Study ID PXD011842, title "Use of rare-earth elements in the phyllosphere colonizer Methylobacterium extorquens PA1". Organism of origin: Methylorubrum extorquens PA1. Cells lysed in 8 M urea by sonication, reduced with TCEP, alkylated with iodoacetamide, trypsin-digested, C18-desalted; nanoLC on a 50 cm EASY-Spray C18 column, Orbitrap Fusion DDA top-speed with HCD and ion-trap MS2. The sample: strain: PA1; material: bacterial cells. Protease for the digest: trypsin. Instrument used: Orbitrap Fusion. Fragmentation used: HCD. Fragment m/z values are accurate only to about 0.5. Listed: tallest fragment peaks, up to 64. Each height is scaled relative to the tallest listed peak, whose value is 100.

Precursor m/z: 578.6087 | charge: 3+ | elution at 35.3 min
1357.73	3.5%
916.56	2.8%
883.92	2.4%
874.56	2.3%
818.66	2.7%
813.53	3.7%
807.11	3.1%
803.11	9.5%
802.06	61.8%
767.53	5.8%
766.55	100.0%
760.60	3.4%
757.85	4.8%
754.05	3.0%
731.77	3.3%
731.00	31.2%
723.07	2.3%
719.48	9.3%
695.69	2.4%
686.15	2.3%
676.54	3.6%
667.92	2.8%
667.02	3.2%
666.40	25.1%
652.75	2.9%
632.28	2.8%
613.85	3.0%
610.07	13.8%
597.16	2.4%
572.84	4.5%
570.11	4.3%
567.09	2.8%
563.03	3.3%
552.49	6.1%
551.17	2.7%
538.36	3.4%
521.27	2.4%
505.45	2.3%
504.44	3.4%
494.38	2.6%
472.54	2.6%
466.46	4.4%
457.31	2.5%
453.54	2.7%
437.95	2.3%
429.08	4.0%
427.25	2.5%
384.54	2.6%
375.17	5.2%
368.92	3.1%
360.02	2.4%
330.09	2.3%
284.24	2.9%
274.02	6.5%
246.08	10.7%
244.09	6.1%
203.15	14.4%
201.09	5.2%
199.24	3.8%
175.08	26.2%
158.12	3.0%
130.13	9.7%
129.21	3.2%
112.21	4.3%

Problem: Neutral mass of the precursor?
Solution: 1732.804 Da, i.e. (m/z − 1.00728) × 3.

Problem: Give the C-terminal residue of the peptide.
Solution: Arginine (R).

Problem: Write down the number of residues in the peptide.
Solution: Residue count: 15.

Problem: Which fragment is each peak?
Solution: y1 +R = 175.08, y2 +A = 246.08, y3 +E = 375.17, y5 +QE = 632.28, y6 +S = 719.48, y9(2+) +REV = 552.49, y10(2+) +D = 610.07, y11(2+) +L = 666.40, y12(2+) +E = 731.00, y13(2+) +A = 766.55, y14(2+) +A = 802.06, b2 +MA = 203.15, b3 +A = 274.02, b8 = 916.56, y1-17 = 158.12

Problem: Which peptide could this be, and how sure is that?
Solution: {"MAAELDREVSQEEAR": 0.99}

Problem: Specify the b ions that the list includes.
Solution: b2, b3 and b8.